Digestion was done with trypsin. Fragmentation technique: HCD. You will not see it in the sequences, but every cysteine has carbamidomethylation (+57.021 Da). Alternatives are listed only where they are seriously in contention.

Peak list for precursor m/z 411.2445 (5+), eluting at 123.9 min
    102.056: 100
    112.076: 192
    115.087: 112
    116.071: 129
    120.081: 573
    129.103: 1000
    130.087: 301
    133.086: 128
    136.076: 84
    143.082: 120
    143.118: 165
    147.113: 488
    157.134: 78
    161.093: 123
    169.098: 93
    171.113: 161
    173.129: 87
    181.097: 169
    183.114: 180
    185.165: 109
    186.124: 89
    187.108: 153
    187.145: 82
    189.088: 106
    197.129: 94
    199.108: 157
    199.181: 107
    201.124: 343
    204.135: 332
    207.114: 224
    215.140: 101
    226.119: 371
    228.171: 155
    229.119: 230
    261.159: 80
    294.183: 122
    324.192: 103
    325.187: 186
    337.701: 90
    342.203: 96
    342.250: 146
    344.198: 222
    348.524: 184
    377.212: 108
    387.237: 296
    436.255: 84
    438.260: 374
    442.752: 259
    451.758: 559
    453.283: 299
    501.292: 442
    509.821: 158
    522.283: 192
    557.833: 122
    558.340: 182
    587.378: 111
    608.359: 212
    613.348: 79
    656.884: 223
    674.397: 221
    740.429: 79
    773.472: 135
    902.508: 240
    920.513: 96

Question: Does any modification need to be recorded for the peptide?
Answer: No reportable modification.

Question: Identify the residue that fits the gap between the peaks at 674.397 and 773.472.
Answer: Spacing 99.075 -> valine (V), residue mass 99.068.

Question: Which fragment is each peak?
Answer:
| m/z | ion |
|---|---|
| 102.056 | Imm-E |
| 129.103 | y1-H2O+ |
| 130.087 | y1-NH3+ |
| 143.118 | int. LG-CO |
| 147.113 | y1+ |
| 161.093 | int. ST-CO |
| 171.113 | int. LG |
| 181.097 | int. TP-H2O |
| 186.124 | y2-H2O+ |
| 187.108 | y2-NH3+ |
| 187.145 | int. TL-CO |
| 189.088 | int. ST |
| 197.129 | int. VP |
| 199.108 | int. TP |
| 201.124 | int. VE-CO |
| 204.135 | y2+ |
| 215.140 | int. TL |
| 226.119 | int. PQ |
| 228.171 | b2+ |
| 229.119 | int. VE |
| 294.183 | y5++ |
| 324.192 | int. LVE-H2O |
| 325.187 | int. VPQ |
| 337.701 | y6++ |
| 342.203 | int. LVE |
| 387.237 | y7++ |
| 436.255 | b4-NH3+ |
| 438.260 | y12+++ |
| 442.752 | y8-H2O++ |
| 451.758 | y8++ |
| 453.283 | b4+ |
| 501.292 | y9++ |
| 557.833 | y10++ |
| 608.359 | y11++ |
| 656.884 | y12++ |
| 674.397 | y6+ |
| 740.429 | b7+ |
| 773.472 | y7+ |
| 902.508 | y8+ |

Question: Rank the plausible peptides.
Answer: KVPQVSTPTLVEVSRNLGK
Est. probability: 99%

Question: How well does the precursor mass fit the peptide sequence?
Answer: +5.9 ppm, based on a calculated m/z of 411.2421.

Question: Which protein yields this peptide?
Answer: Albumin (ALB, P02768), residues 438 to 456.

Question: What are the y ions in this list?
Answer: y1, y2, y5, y6, y7, y8, y9, y10, y11 and y12.